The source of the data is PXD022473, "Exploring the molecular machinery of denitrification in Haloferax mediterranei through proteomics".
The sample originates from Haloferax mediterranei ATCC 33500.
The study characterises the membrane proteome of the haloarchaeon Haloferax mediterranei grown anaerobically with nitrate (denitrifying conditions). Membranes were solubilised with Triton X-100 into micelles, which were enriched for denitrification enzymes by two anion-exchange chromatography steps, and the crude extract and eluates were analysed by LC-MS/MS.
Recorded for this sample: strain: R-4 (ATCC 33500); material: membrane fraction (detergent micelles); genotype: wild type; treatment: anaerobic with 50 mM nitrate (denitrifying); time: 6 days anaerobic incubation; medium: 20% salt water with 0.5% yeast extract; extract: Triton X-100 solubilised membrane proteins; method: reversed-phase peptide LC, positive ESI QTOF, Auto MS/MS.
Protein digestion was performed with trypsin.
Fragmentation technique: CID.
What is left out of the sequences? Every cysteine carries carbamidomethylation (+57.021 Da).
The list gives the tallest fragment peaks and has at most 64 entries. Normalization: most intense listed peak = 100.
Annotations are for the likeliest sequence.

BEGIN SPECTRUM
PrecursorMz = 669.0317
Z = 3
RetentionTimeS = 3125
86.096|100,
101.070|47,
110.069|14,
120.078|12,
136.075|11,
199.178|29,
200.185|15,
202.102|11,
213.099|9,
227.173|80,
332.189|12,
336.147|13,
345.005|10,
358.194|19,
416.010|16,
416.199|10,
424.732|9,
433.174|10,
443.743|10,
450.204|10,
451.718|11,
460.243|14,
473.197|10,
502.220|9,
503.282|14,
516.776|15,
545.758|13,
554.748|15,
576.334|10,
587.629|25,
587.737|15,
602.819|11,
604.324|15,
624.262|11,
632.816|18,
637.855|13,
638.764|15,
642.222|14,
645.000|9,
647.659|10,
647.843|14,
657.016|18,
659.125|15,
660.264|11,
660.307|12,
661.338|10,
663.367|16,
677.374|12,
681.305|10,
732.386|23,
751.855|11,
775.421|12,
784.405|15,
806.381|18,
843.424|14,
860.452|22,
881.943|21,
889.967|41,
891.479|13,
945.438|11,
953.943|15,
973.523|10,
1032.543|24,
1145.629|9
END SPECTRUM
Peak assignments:
503.282	y(4)
604.324	y(5)
732.386	y(6)
860.452	y(7)
973.523	y(8)
784.405	y(13) 2+
227.173	b(2)
1032.543	b(9)
516.776	b(9) 2+
1145.629	b(10)
843.424	y(7)-NH3
443.743	b(8)-H2O 2+
199.178	a(2)
473.197	QTEN internal
86.096	imm(L/I)
101.070	imm(Q)
110.069	imm(H)
Likeliest peptide: ILPNHTVEQIQQTENLK, probability 90%
Molecular formula: C87H145N25O29
Error: +4.6 ppm
Share of listed intensity explained: 42%
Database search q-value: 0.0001
Order not fixed by the main ion series: P3-N4, H5-Q9, E14-K17